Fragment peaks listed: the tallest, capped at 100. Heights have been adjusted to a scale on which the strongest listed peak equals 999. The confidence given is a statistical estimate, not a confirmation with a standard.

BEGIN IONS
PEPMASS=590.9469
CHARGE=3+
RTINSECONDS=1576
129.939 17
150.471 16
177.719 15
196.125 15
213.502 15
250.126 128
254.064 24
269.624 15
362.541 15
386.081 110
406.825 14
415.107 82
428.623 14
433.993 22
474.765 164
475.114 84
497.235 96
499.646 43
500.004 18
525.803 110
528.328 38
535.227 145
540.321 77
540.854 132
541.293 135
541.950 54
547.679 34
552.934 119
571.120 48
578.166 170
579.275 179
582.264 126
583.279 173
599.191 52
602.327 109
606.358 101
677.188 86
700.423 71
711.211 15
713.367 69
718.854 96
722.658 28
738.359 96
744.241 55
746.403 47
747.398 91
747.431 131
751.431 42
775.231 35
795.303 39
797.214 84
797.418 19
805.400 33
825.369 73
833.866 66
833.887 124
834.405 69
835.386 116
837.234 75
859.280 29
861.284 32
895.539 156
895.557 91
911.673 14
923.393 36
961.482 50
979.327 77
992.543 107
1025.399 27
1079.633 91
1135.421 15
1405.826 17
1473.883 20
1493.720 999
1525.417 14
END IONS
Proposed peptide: NYGY(ph)NPSPVKPEGLR (0.70); else NY(ph)GYNPSPVKPEGLR (0.20)
Positional isomers that this scan does not fully resolve.
From protein: Histone-lysine N-methyltransferase SETDB1 (SETDB1, Q15047)
Residues: 1060-1074
Protein's organism: Homo sapiens
Peak annotations for the first candidate: 540.321 (y10++) | 552.934 (y14+++) | 578.166 (b4+) | 718.854 (y12++) | 738.359 (y13-H2O++) | 895.539 (y8+) | 1079.633 (y10+) | 1493.720 (y13+)

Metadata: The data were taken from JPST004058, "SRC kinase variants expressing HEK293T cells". This one is from Homo sapiens. The sample: strain: HEK293T; material: cell lysate; extract: TiO2 phosphopeptide enrichment. Proteins were digested with trypsin.